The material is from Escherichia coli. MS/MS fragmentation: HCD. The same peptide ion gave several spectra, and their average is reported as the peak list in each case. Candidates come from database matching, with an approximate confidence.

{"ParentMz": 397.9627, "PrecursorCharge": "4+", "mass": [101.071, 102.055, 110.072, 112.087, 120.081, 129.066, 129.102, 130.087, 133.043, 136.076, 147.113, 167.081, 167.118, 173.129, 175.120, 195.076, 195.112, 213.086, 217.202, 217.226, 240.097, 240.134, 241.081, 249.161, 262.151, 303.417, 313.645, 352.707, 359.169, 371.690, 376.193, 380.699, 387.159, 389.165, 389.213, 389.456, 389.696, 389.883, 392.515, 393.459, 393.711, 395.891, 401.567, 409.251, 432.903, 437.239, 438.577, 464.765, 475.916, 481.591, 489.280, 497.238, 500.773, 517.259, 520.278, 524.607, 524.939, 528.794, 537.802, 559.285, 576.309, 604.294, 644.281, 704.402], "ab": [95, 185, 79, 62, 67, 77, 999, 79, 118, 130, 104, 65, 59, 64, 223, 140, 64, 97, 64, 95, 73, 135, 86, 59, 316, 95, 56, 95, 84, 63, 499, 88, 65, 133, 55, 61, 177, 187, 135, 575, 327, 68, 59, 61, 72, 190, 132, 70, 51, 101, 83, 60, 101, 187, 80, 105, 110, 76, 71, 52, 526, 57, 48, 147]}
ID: QEEKEQIKSLNSR, probability 99%
PTMs: none | Theoretical neutral mass: 1587.8216 Da | Explained intensity: 45%
Peak annotations:
m/z 175.120: y1
m/z 262.151: y2
m/z 376.193: y3
m/z 489.280: y4
m/z 576.309: y5
m/z 704.402: y6
m/z 352.707: y6++
m/z 409.251: y7++
m/z 537.802: y9++
m/z 401.567: y10+++
m/z 387.159: b3
m/z 644.281: b5
m/z 559.285: y5-NH3
m/z 464.765: y8-NH3++
m/z 528.794: y9-H2O++
m/z 240.097: b2-H2O
m/z 241.081: b2-NH3
m/z 497.238: b4-H2O
m/z 313.645: b5-H2O++
m/z 101.071: a1
m/z 393.459: parent-H2O++++
m/z 393.711: parent-NH3++++
m/z 102.055: immonium E
m/z 112.087: immonium R-NH3